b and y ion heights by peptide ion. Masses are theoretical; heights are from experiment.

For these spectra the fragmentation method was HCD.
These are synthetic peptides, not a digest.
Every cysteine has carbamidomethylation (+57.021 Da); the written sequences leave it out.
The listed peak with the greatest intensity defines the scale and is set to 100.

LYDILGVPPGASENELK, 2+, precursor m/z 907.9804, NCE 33
<peaks>
147.113,4 "y1"
260.197,3 "y2"
277.155,4 "b2"
392.182,30 "b3"
472.738,1 "y9 2+"
503.282,2 "y4"
505.266,7 "b4"
521.264,3 "y10 2+"
618.350,1 "b5"
632.325,2 "y5"
675.371,3 "b6"
719.357,3 "y6"
774.440,2 "b7"
790.394,2 "y7"
847.416,8 "y8"
944.468,11 "y9"
1041.521,100 "y10"
1140.589,2 "y11"
1197.611,6 "y12"
1310.695,3 "y13"
1538.806,1 "y15"
</peaks>

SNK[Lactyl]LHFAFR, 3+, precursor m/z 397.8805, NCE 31
<peaks>
175.119,38 "y1"
202.082,19 "b2"
270.650,4 "y4 2+"
322.187,24 "y2"
326.674,1 "b5 2+"
339.180,93 "y5 2+"
393.224,52 "y3"
395.722,34 "y6 2+"
402.198,15 "b3"
495.780,70 "y7 2+"
515.282,2 "b4"
540.293,100 "y4"
552.801,23 "y8 2+"
652.341,2 "b5"
677.352,63 "y5"
790.436,23 "y6"
799.410,1 "b6"
870.447,1 "b7"
990.552,1 "y7"
</peaks>

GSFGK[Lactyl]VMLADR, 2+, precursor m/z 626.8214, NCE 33
<peaks>
145.061,3 "b2"
175.119,100 "y1"
290.146,9 "y2"
292.129,7 "b3"
361.183,11 "y3"
474.267,17 "y4"
605.308,43 "y5"
704.376,50 "y6"
904.492,15 "y7"
961.514,35 "y8"
1078.524,4 "b10"
1108.582,4 "y9"
</peaks>

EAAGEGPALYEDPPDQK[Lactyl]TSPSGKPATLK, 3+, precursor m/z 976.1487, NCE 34
<peaks>
147.113,11 "y1"
201.087,14 "b2"
260.197,4 "y2"
272.124,4 "b3"
329.146,3 "b4"
361.245,4 "y3"
449.771,6 "y9 2+"
529.334,40 "y5"
683.299,3 "b8"
714.451,5 "y7"
796.384,6 "b9"
801.483,4 "y8"
813.938,8 "y15 2+"
862.465,100 "y16 2+"
898.536,30 "y9"
959.447,3 "b10"
985.568,16 "y10"
1066.031,6 "y19 2+"
1086.615,20 "y11"
1206.618,3 "y22 2+"
1286.731,4 "y12"
1414.790,4 "y13"
1626.870,8 "y15"
1723.922,16 "y16"
</peaks>

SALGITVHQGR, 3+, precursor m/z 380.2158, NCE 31
<peaks>
159.076,85 "b2"
175.119,33 "y1"
232.140,16 "y2"
249.133,30 "y4 2+"
272.160,22 "b3"
298.667,12 "y5 2+"
329.182,9 "b4"
349.191,59 "y6 2+"
360.199,24 "y3"
405.733,21 "y7 2+"
434.243,88 "y8 2+"
490.785,100 "y9 2+"
497.258,67 "y4"
526.304,1 "y10 2+"
596.326,34 "y5"
697.374,54 "y6"
810.458,6 "y7"
867.480,11 "y8"
980.564,1 "y9"
</peaks>

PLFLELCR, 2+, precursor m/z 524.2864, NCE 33
<peaks>
175.119,9 "y1"
211.144,37 "b2"
335.150,3 "y2"
358.213,10 "b3"
448.234,11 "y3"
471.297,1 "b4"
577.276,24 "y4"
690.360,35 "y5"
713.423,6 "b6"
837.429,100 "y6"
950.513,36 "y7"
</peaks>